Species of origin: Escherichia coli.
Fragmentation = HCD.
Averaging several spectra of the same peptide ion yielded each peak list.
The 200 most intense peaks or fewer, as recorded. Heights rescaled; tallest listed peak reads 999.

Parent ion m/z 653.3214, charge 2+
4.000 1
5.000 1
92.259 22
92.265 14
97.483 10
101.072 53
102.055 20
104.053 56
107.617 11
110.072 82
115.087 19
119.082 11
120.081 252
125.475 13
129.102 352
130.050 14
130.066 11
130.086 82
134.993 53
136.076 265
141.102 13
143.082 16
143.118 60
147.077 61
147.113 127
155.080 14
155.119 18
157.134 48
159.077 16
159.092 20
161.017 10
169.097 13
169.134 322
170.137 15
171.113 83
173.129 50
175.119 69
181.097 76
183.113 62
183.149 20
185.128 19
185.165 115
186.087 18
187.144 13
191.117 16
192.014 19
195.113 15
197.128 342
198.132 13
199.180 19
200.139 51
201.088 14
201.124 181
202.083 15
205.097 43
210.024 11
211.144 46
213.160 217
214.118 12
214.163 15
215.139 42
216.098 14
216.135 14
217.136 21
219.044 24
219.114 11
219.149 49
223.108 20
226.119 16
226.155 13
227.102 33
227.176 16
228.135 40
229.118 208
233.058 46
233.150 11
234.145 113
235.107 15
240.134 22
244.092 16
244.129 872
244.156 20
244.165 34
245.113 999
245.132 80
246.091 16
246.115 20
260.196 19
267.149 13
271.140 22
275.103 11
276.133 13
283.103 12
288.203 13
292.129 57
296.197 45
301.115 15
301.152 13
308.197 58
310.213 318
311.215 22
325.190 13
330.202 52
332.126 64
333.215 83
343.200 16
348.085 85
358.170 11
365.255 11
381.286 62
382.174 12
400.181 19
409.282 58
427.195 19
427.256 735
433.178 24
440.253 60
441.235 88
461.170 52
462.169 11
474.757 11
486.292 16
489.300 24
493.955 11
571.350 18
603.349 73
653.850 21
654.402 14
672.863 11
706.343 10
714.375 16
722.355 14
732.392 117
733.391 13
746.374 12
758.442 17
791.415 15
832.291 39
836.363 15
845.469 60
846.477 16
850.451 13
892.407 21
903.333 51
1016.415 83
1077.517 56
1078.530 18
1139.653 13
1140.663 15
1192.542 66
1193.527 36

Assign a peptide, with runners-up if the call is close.
IDCEIENGVVSK
Estimated confidence: 99%

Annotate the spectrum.
y1-18 129.102; b2 229.118; a2 201.124; y1 147.113; y7 732.392; y2 234.145; y3 333.215; y1-17 130.086; y6 603.349; y11 1192.542; b3 332.126; y8 845.469; y10 1077.517; b4 461.170; y11+i 1193.527; y5 489.300; a4 433.178; imm. E 102.055; y10+i 1078.530; y7-18 714.375; y8+i 846.477; y2-18 216.135; y7+i 733.391; b4+i 462.169

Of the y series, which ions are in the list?
y1, y2, y3, y5, y6, y7, y8, y10 and y11.